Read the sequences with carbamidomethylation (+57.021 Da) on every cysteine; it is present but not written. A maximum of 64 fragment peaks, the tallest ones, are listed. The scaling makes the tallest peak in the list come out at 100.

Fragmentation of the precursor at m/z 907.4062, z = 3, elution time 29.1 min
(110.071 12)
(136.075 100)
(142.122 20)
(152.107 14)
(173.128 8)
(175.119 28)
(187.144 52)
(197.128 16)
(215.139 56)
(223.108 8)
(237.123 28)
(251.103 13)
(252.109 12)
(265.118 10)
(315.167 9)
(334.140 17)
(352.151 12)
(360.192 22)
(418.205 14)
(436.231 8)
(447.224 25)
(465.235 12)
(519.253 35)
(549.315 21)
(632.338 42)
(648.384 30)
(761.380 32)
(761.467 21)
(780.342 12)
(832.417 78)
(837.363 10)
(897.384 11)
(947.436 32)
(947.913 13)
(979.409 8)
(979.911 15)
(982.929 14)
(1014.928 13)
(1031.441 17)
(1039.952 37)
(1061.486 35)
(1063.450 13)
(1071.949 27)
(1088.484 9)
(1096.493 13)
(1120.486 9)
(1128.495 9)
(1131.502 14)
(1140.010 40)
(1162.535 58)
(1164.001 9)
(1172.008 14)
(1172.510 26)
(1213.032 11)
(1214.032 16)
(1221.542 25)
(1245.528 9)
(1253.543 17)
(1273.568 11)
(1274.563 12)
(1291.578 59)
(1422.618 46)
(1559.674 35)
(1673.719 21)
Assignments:
ion	m/z
imm. H	110.071
imm. Y	136.075
y1	175.119
a2	187.144
b2-H2O	197.128
b2	215.139
int YS-CO	223.108
int TY-CO	237.123
int YS	251.103
int HN	252.109
int TY	265.118
int SIN	315.167
int TYS-H2O	334.140
int TYS	352.151
b3-H2O	360.192
y3	418.205
b4-H2O	447.224
b4	465.235
y4	519.253
y5	632.338
y6	761.380
y13²⁺	780.342
y7	832.417
y14²⁺	837.363
y15-NH3²⁺	897.384
y8	947.436
y16²⁺	979.409
y16²⁺ M+1	979.911
y17-CH4SO²⁺	982.929
y17²⁺	1014.928
y18-CH4SO²⁺	1039.952
y9	1061.486
y18²⁺	1071.949
y19-CH4SO²⁺	1096.493
y19²⁺	1128.495
y20-CH4SO²⁺	1140.010
y10	1162.535
y20²⁺	1172.008
y20²⁺ M+1	1172.510
y21-CH4SO²⁺	1221.542
y21²⁺	1253.543
y11	1291.578
y12	1422.618
y13	1559.674
y14	1673.719
Assignment: LTYSINAM(ox)HNHMETNDAEITNER
Confidence in the match: 0.99
Modifications: oxidation on M8; Monoisotopic mass: 2719.1966 Da; Bonds covered: 19 of 22; Observed mass: 2719.197 Da; Residues whose order the peaks leave open: L1-T2, M8-H9, N21-E22

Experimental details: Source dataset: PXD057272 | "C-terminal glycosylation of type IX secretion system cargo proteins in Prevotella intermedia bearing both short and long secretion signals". Organism(s): Prevotella intermedia ATCC 25611 = DSM 20706. Experimental condition: strain: ATCC 25611; medium: brain-heart infusion and tryptic soy broth with hemin, vitamin K and cysteine; time: 24 h growth. The digesting enzyme was trypsin. Measurements were performed with Orbitrap Fusion Lumos as the instrument.